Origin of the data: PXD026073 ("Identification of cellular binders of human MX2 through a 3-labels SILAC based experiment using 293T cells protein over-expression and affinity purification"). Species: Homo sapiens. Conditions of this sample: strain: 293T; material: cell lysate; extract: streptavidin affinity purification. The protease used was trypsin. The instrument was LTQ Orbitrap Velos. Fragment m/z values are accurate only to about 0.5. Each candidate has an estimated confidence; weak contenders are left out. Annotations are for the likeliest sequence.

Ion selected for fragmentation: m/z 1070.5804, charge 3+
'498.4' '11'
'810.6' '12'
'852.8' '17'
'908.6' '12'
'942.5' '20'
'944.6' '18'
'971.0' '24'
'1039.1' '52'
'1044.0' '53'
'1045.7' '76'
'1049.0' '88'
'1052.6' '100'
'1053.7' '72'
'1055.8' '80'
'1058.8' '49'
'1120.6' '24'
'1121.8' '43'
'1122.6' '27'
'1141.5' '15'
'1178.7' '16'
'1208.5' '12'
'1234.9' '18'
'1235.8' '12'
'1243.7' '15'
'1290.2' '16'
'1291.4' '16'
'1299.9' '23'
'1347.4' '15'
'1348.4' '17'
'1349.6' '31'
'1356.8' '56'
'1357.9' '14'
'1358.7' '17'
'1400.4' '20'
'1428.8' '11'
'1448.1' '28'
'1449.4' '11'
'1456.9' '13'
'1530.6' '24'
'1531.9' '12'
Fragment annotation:
m/z 498.4: y(4)
m/z 1122.6: y(10)
m/z 1121.8: y(20)^2
m/z 1208.5: b(22)^2
m/z 1243.7: b(23)^2
m/z 1356.8: b(25)^2
m/z 1400.4: b(26)^2
m/z 1456.9: b(27)^2
m/z 1530.6: b(28)^2
m/z 1290.2: y(23)-H2O^2
m/z 1178.7: y(21)^2 or b(11)-H2O
m/z 1234.9: b(23)-H2O^2 or y(22)^2
m/z 1349.6: y(12) or y(24)^2
Best candidate: VADILTQLLQTDDSAEFNLVNNALLSIFK[Label:2H(4)]
Confidence: highly likely, 90%
Modified residues: a SILAC label on K29
Calculated mass: 3208.7169 Da
Protein: Apoptosis inhibitor 5 (API5, Q9BZZ5)
Location: 98-126